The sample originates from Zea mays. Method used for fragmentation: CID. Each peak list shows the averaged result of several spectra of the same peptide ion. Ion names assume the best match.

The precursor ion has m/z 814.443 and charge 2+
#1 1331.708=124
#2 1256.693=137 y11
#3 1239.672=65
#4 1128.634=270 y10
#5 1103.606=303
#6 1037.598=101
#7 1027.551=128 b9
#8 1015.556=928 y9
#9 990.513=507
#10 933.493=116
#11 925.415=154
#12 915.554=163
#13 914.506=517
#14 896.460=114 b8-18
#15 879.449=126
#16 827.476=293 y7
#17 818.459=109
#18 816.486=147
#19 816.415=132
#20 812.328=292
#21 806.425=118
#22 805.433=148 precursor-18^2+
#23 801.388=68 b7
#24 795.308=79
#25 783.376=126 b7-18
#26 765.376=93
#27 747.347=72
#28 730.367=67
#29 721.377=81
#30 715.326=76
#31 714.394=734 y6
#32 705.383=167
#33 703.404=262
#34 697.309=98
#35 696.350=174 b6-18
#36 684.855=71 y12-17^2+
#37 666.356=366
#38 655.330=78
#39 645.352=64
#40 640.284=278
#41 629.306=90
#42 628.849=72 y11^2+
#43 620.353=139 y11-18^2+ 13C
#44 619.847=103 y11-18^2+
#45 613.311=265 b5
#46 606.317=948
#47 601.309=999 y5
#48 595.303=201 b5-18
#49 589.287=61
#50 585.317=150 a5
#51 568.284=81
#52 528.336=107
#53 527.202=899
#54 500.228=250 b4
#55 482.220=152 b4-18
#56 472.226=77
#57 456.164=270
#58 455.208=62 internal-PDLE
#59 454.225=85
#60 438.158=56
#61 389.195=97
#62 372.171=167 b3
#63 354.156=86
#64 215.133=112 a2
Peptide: ELEQLTSILPDLEK
Probability correct: 99%
Theoretical neutral mass: 1626.8716 Da
Explained intensity: 44%